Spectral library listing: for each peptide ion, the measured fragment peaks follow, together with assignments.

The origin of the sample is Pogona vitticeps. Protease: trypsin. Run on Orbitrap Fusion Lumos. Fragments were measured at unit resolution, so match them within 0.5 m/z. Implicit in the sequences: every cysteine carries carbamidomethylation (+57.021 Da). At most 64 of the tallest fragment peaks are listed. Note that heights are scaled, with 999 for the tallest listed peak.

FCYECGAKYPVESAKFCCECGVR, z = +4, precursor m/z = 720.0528
173.92 (225)
579.18 (194)
619.87 (262)
670.90 (353)
683.58 (240)
685.71 (185)
690.73 (199)
708.12 (207)
711.20 (221)
724.52 (213)
729.45 (186)
735.46 (250)
743.08 (236)
745.19 (185)
752.56 (276)
755.49 (187)
760.09 (321) y19+++ or b5+
763.84 (266)
767.77 (185)
771.64 (328)
779.75 (262)
783.65 (204)
786.59 (263)
793.65 (331)
797.70 (402)
801.30 (236) y13++
803.48 (472) y20+++
809.71 (269)
819.56 (399)
826.26 (999)
828.13 (452)
834.49 (206)
839.16 (241)
842.54 (309)
845.50 (254)
848.76 (207)
849.99 (692) y14++ or b20+++
853.07 (234)
857.58 (781) y21+++
858.47 (259)
863.70 (305)
867.67 (429)
871.61 (314)
873.40 (339)
882.56 (361)
887.59 (187)
893.46 (193)
902.76 (198)
905.44 (218)
910.89 (280) y22+++
911.70 (390)
919.52 (388)
924.12 (259)
928.59 (198)
931.73 (361) y15++
940.52 (381) y7+
995.65 (198) y16++
1047.66 (215)
1059.67 (259) y18++
1087.49 (545) y8+
1124.89 (237)
1139.72 (194) y19++
1215.57 (193) y9+
1238.41 (320)
P(correct): 99%

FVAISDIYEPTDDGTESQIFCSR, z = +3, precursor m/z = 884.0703
219.17 (197) a2+
247.11 (205) b2+
314.12 (112)
318.18 (329) b3+
387.25 (145)
403.34 (137)
422.15 (319) y3+
429.23 (194)
569.24 (999) y4+
608.27 (141)
615.14 (119)
633.31 (279) b6+
681.24 (102)
682.38 (593) y5+
698.39 (199)
701.27 (111)
716.24 (260)
718.46 (164)
746.50 (253) b7+
760.23 (105)
765.77 (115)
767.49 (107)
770.69 (133)
789.22 (138)
792.35 (224) y6-H2O+
796.20 (167)
797.93 (481) y14-H2O++
807.01 (904) y14++
810.45 (400) y6+
811.43 (109) y6+ M+1
822.65 (179)
844.41 (115)
853.58 (114)
859.39 (139)
862.39 (115) y15-H2O++
871.39 (122) y15++
875.54 (123)
878.52 (149)
897.43 (757) y7+
909.59 (212) b8+
913.44 (125)
925.50 (307)
931.40 (193)
986.43 (129)
1009.42 (144) y17++ or y8-NH3+
1026.46 (619) y8+
1038.39 (325) b9+
1044.48 (147)
1052.25 (139)
1063.75 (110)
1074.51 (190)
1091.51 (105)
1096.72 (120)
1107.13 (102)
1109.50 (108) y9-H2O+
1127.53 (203) y9+
1173.63 (105)
1184.53 (416) y10+
1195.01 (107) b21++
1299.59 (175) y11+
1396.64 (127)
1414.62 (244) y12+
1594.63 (344)
1612.63 (460) y14+
P(correct): 99%

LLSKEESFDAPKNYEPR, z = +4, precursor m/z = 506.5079
199.35 (271)
272.33 (264) y2+
403.47 (128)
430.19 (230)
443.40 (168)
452.61 (282)
456.56 (134)
465.52 (140)
471.48 (966)
488.06 (300) y8++
489.50 (208)
492.95 (166)
498.22 (218)
500.17 (235)
502.57 (319)
524.09 (144)
527.46 (142)
528.54 (145)
529.51 (206)
531.59 (145)
541.45 (298)
545.39 (229) y9++
548.49 (211)
553.39 (144)
564.70 (209)
568.50 (153)
570.74 (291)
574.45 (148)
581.46 (155)
585.63 (146)
587.52 (198)
589.55 (128)
593.39 (138)
594.60 (398)
600.10 (999) y15+++ or b11-H2O++
602.41 (238)
615.42 (218)
618.73 (178) y10++
622.63 (145)
625.60 (186)
629.62 (221)
631.58 (326)
637.70 (964) y16+++
642.48 (315)
643.66 (162)
645.64 (131)
655.34 (163)
660.38 (136)
662.54 (268) y11++
669.58 (210)
678.41 (223) y5+
680.59 (151)
684.50 (138)
698.61 (136)
702.55 (219)
714.43 (207)
726.75 (137) y12++
727.53 (217)
739.13 (145)
782.61 (200)
791.59 (621) y13++
805.45 (205)
823.42 (139)
903.53 (192) y7+
P(correct): 99%

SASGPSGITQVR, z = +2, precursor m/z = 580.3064
357.13 (423)
429.31 (836)
457.83 (473)
465.05 (474)
498.53 (388)
503.35 (586) y4+
507.48 (550)
511.36 (347)
521.52 (884)
529.08 (430)
530.48 (471)
546.38 (412)
555.21 (379)
561.47 (481)
564.52 (507)
570.47 (999)
573.43 (471)
575.78 (600)
585.44 (392)
597.64 (828)
615.45 (400)
621.51 (404)
625.36 (390)
630.57 (352)
634.63 (423)
636.59 (452)
640.18 (396)
642.40 (406)
649.30 (532)
656.23 (382)
658.40 (510)
661.51 (395)
667.56 (421)
671.36 (391)
673.45 (684) y6+
677.24 (414)
680.23 (349)
684.56 (550)
688.52 (468)
691.70 (494)
698.40 (347)
700.53 (579)
705.58 (414)
715.46 (513)
725.63 (372)
740.47 (431)
742.18 (437)
747.87 (560)
752.55 (420)
758.29 (359)
760.44 (595) y7+
763.12 (375)
780.30 (360)
788.57 (403)
792.32 (352)
800.46 (347)
812.40 (345)
822.53 (387)
857.53 (808) y8+
870.70 (430)
914.52 (725) y9+
928.53 (451)
1001.59 (488) y10+
1041.59 (409)
P(correct): 99%

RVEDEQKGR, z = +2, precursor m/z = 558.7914
157.11 (19)
175.24 (48) y1+
352.92 (16)
369.30 (15)
385.26 (51) b3+
403.36 (16)
435.35 (26)
440.04 (15)
446.82 (36)
457.59 (19)
463.11 (30)
465.01 (40)
471.22 (37)
471.90 (15)
475.61 (21)
478.65 (19)
480.52 (42)
483.43 (42)
485.08 (17)
488.34 (77) y4+
492.52 (51)
493.67 (32)
496.55 (21)
500.34 (325) b4+
505.27 (16)
508.80 (24)
519.91 (50)
520.81 (27)
522.81 (26)
526.32 (64)
529.05 (155)
529.93 (26)
532.12 (18)
533.25 (28)
535.01 (53)
536.20 (18)
537.87 (32)
541.08 (50)
541.99 (101)
550.50 (999)
587.48 (20)
599.49 (19)
617.34 (308) y5+
622.53 (18)
629.36 (72) b5+
640.90 (34)
667.57 (15)
673.47 (51)
697.47 (19)
715.34 (16)
721.57 (16)
732.42 (71) y6+
737.07 (31)
757.42 (55) b6+
764.17 (15)
772.72 (16)
774.57 (24)
861.45 (57) y7+
885.50 (38) b7+
888.55 (15)
924.54 (21) b8-H2O+
942.55 (95) b8+
960.48 (165) y8+
1057.53 (119)
P(correct): 99%

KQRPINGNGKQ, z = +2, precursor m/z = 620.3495
186.12 (46)
275.25 (40) y2+
332.26 (85) y3+
413.28 (105) b3+
454.13 (25)
455.03 (69)
474.65 (44)
483.92 (57)
487.35 (25)
503.33 (30) y5+
506.04 (33)
521.15 (38)
524.70 (41)
525.83 (29)
529.84 (34)
530.54 (41)
535.42 (30)
538.74 (340)
539.50 (114)
543.86 (42)
547.55 (999) b10++
552.60 (56)
556.11 (142)
556.92 (74)
558.44 (58)
561.89 (59)
564.22 (26)
567.66 (37)
572.88 (32)
575.03 (32)
577.32 (31)
580.64 (44)
583.94 (43)
590.20 (51)
594.40 (95)
597.66 (26)
598.38 (33)
603.10 (237)
606.15 (73)
611.73 (649) parent-H2O++
612.49 (250)
614.38 (107)
664.30 (27)
682.47 (25)
737.48 (71) b6+
773.15 (31)
794.52 (59) b7+
810.45 (27) y8-NH3+
812.51 (51)
827.46 (103) y8+
829.21 (30)
837.24 (71)
837.98 (28)
866.01 (30)
891.47 (34) b8-NH3+
908.55 (109) b8+
909.47 (203)
948.51 (81) b9-NH3+
965.57 (207) b9+
966.59 (46)
983.58 (90) y9+
1076.72 (61) b10-NH3+
1093.66 (209) b10+
1111.68 (48) y10+
P(correct): 99%